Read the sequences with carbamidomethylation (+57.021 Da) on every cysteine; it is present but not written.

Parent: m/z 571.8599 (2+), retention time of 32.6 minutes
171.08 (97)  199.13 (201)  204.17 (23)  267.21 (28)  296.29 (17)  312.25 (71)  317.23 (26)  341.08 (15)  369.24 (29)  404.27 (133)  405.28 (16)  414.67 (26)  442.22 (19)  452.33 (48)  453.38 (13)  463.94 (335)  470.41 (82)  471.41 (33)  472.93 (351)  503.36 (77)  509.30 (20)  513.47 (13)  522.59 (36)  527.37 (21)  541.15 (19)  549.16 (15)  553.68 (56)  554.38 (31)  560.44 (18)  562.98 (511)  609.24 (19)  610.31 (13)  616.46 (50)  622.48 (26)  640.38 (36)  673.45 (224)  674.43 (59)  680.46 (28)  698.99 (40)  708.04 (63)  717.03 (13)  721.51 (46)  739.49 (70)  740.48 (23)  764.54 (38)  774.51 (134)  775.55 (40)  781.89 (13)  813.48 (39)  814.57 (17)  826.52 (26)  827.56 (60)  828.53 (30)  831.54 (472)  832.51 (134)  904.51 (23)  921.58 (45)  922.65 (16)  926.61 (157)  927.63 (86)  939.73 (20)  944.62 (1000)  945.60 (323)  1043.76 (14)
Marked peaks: 171.08 is a2, 199.13 is b2, 204.17 is y2, 312.25 is b3, 317.23 is y3, 369.24 is b4, 404.27 is y4, 405.28 is y4 13C, 452.33 is b5-H2O, 453.38 is b5-H2O 13C, 463.94 is y10-H2O(2+), 470.41 is b5, 471.41 is b5 13C, 472.93 is y10(2+), 503.36 is y5, 509.30 is b6-H2O, 527.37 is b6, 562.98 is prec-H2O(2+), 616.46 is y6, 622.48 is b7-H2O, 640.38 is b7, 673.45 is y7, 674.43 is y7 13C, 721.51 is b8-H2O, 739.49 is b8, 740.48 is b8 13C, 774.51 is y8, 775.55 is y8 13C, 813.48 is y9-H2O, 826.52 is b9, 831.54 is y9, 832.51 is y9 13C, 921.58 is b10-H2O, 922.65 is b10-H2O 13C, 926.61 is y10-H2O, 944.62 is y10, 945.60 is y10 13C
Plausible peptides:
  VVLGTGLVSLGK (prob. 99%)
Modifications: none | Chemical formula: C52H95N13O15 | Matched intensity: 87% | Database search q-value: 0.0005 | Protein: Putative amidase AmiC (amiC, P9WQ95) | Residues: 113-124 | Species: Mycobacterium tuberculosis

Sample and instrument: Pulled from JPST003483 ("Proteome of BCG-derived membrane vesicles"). The specimen is from Mycobacterium tuberculosis variant bovis BCG. Experimental condition: strain: BCG; material: membrane vesicles; extract: SDS-PAGE in-gel tryptic digest. Proteins were subjected to digestion with trypsin. Spectra were acquired on LTQ Orbitrap Velos Pro. Low-resolution MS/MS; allow 0.5 m/z on fragment masses.